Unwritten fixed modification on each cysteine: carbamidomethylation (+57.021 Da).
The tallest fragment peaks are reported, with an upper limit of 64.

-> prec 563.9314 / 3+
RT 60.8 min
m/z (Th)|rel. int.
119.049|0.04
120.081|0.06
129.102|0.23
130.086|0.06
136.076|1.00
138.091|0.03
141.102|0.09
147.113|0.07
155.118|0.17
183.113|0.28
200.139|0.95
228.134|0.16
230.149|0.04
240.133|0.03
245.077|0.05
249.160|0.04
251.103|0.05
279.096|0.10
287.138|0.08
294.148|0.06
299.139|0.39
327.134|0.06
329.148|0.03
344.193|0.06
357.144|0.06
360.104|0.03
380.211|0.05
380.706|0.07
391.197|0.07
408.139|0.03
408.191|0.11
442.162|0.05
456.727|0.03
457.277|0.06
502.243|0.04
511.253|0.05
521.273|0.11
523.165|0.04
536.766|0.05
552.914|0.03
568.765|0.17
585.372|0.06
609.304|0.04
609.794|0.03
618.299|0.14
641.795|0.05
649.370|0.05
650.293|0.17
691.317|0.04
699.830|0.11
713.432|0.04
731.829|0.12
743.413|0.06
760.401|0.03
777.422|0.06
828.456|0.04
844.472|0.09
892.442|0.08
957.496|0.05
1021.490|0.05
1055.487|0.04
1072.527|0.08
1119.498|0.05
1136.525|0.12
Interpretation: NLYYDEDQKLNM[+15.9949]K
Posterior probability: 99%
Theoretical neutral mass: 1688.7716 Da | Precursor error: +0.5 ppm | Explained intensity: 79% | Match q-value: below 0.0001 | Measured neutral mass: 1688.772 Da
Annotation:
129.102: y1-H2O
130.086: y1-NH3
136.076: imm. Y
147.113: y1
200.139: a2
228.134: b2
230.149: y2-CH4SO
245.077: internal DE
251.103: internal YD-CO
279.096: internal YD
294.148: y2
299.139: internal YY-CO
327.134: internal YY
344.193: y3-CH4SO
360.104: internal DED
380.706: y6-NH3(2+)
391.197: b3
408.139: internal YDE
408.191: y3
442.162: internal YYD
457.277: y4-CH4SO
502.243: y8-H2O(2+)
511.253: y8(2+)
521.273: y4
523.165: internal YDED
536.766: y9-CH4SO(2+)
568.765: y9(2+)
585.372: y5-CH4SO
618.299: y10-CH4SO(2+)
641.795: b10(2+)
649.370: y5
650.293: y10(2+)
699.830: y11-CH4SO(2+)
713.432: y6-CH4SO
731.829: y11(2+)
760.401: y6-NH3
777.422: y6
828.456: y7-CH4SO
957.496: y8-CH4SO
1021.490: y8
1072.527: y9-CH4SO
1119.498: y9-NH3
1136.525: y9

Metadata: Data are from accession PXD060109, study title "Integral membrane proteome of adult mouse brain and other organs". The biological material was derived from Mus musculus. Experimental condition: genotype: wild type; material: lung; extract: integral membrane fraction (carbonate-extracted); time: adult. Digested with trypsin.